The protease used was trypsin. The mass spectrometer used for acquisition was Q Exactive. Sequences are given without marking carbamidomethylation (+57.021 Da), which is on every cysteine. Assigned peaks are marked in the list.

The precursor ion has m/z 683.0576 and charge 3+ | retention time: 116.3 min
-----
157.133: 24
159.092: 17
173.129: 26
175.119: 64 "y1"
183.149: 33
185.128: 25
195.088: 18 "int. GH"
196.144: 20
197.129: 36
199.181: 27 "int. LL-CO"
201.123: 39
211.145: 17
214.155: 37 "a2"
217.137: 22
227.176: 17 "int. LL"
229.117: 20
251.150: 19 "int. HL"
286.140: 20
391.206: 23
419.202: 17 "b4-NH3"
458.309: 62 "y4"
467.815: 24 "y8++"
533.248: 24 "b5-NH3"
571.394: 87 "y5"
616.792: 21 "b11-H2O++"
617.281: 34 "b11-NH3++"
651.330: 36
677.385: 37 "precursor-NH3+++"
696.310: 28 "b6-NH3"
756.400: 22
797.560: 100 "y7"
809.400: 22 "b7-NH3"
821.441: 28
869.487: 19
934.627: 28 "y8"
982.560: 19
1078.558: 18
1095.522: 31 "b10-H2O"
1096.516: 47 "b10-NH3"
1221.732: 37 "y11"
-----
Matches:
* QLGHNYIGTEHLLLGLIR (strong, 90%)
Mods: none
Theoretical neutral mass: 2046.1374 Da
Error: +6.6 ppm
Intensity explained: 63%
Bonds covered: 6 of 17
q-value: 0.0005
Order not shown by the fragments: Q1-I7, G8-E10, G15-I17